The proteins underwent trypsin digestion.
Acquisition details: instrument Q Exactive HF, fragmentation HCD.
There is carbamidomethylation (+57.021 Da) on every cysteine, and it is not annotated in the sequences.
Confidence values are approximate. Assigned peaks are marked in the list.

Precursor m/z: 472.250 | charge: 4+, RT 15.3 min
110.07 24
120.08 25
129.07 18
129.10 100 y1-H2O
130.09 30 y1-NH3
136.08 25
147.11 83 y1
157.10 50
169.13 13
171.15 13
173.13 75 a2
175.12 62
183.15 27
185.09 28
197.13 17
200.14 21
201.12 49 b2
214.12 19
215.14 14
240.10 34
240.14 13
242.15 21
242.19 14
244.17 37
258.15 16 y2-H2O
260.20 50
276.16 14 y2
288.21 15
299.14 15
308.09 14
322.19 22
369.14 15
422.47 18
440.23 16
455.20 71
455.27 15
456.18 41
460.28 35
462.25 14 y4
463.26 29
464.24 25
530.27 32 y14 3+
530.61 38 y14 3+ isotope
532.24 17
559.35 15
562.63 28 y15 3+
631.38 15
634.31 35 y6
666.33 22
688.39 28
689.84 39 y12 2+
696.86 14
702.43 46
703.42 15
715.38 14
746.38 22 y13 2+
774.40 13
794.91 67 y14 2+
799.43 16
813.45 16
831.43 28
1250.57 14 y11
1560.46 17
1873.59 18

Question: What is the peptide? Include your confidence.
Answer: ISPPIKEEETKGDSVEK
Reliability: confident, 99%

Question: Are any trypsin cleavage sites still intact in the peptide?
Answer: Missed cleavages: 2; C-terminal to K6 and K11.

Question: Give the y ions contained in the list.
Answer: y1, y2, y4, y6, y11, y12, y13, y14 and y15.

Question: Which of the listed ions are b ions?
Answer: b2.

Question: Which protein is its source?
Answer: Zinc finger CCCH domain-containing protein 14 (ZC3H14, Q6PJT7), residues 408 to 424.